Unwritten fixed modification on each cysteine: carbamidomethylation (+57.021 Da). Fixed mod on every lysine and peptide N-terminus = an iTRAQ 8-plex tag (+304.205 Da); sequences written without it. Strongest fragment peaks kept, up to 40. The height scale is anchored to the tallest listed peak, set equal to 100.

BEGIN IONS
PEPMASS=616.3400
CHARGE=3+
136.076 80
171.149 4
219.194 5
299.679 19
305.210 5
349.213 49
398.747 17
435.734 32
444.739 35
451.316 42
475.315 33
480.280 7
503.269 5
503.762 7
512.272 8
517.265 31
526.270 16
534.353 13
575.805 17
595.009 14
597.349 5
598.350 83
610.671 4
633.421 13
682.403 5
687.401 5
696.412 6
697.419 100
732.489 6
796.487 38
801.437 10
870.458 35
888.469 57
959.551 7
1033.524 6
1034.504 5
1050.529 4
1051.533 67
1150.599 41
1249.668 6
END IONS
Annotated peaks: 451.316 y1 | 598.350 y2 | 299.679 y2++ | 697.419 y3 | 349.213 y3++ | 796.487 y4 | 398.747 y4++ | 959.551 y5 | 480.280 y5++ | 475.315 b2 | 687.401 b4 | 801.437 b5 | 888.469 b6 | 1051.533 b7 | 1150.599 b8 | 1249.668 b9 | 534.353 y2-CH4SO | 633.421 y3-CH4SO | 732.489 y4-CH4SO | 870.458 b6-H2O | 1033.524 b7-H2O | 1034.504 b7-NH3 | 595.009 precursor-CH4SO+++ | 610.671 precursor-NH3+++ | 136.076 imm(Y) | 305.210 tag ion
Call: GLPDNSYVVM[Oxidation]K
Reliability: 0.99
Modifications: oxidation on M10
Molecular formula: C68[13C]14H135N19[15N]2O24S
Calculated mass: 1846.0120 Da
Precursor error: -7.5 ppm
Backbone bonds with an ion: 8 of 10
Protein match: protochlorophyllide reductase (PTTT1_LOCUS38558, A0A8J9X9Z9)
Position in protein: 6-16
Measured neutral mass: 1845.998 Da

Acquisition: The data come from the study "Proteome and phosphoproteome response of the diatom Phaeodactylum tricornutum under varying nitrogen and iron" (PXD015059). The sample is from Phaeodactylum tricornutum. Experimental condition: material: cells. enzyme=trypsin. Acquired on LTQ Orbitrap Velos.